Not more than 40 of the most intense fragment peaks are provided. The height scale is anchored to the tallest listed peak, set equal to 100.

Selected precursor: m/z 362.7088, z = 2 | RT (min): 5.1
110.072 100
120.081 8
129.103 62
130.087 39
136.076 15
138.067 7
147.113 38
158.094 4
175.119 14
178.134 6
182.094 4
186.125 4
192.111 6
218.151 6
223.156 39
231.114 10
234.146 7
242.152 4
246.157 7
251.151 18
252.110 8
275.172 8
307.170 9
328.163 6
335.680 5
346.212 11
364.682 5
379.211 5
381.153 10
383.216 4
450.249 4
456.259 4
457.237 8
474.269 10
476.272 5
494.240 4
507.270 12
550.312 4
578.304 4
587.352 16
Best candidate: HLQAGAK (50%); HIQAGAK (50%)
The sequence fits with Ile and with Leu.
Peak annotations under the best match: 110.07 (immonium H); 129.10 (y1-H2O); 130.09 (y1-NH3); 147.11 (y1); 218.15 (y2); 223.16 (a2); 242.15 (internal-LQ); 251.15 (b2); 275.17 (y3); 328.16 (internal-QAGA); 346.21 (y4); 379.21 (b3); 450.25 (b4); 474.27 (y5); 507.27 (b5); 550.31 (a6); 578.30 (b6); 587.35 (y6)

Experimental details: Protein digestion was performed with trypsin. Fragmented by HCD.